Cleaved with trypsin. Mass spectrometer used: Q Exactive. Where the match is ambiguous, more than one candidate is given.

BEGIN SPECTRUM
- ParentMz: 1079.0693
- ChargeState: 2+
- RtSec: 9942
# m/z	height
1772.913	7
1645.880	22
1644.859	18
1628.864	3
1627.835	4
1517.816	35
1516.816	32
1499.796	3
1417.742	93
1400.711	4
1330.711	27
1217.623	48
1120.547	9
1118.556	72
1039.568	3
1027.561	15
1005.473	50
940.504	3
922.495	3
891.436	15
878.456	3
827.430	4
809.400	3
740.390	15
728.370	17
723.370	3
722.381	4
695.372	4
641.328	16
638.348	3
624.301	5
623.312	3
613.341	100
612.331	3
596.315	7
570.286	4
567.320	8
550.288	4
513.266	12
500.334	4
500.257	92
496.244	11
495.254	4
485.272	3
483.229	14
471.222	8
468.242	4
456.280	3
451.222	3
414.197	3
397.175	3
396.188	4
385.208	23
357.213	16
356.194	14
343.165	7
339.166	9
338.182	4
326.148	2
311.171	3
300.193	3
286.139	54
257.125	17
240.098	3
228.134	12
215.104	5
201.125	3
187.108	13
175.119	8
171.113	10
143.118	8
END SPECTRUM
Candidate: GLDVQQVSLVINYDLPNNR [0.50] or GIDVQQVSLVINYDLPNNR [0.50]
Leucine and isoleucine cannot be told apart here.
Peak labels, assuming the first:
175.119 y(1) +R
500.257 y(4) +PNN
613.341 y(5) +L
728.370 y(6) +D
891.436 y(7) +Y
1005.473 y(8) +N
1118.556 y(9) +I
1217.623 y(10) +V
1330.711 y(11) +L
1417.742 y(12) +S
1516.816 y(13) +V
1644.859 y(14) +Q
1772.913 y(15) +Q
171.113 b(2) +GL
286.139 b(3) +D
385.208 b(4) +V
513.266 b(5) +Q
641.328 b(6) +Q
740.390 b(7) +V
827.430 b(8) +S
940.504 b(9) +L
1039.568 b(10) +V
483.229 y(4)-NH3
596.315 y(5)-NH3
1400.711 y(12)-NH3
1499.796 y(13)-NH3
1627.835 y(14)-NH3
878.456 y(15)-NH3 2+
495.254 b(5)-H2O
496.244 b(5)-NH3
623.312 b(6)-H2O
624.301 b(6)-NH3
722.381 b(7)-H2O
723.370 b(7)-NH3
922.495 b(9)-H2O
143.118 a(2)
357.213 a(4)
485.272 a(5)
187.108 int. VS
201.125 int. SL
215.104 int. DV
228.134 int. VQ
257.125 int. QQ
300.193 int. VSL
326.148 int. PNN
356.194 int. VQQ
471.222 int. DVQQ
1517.816 y(13) isotope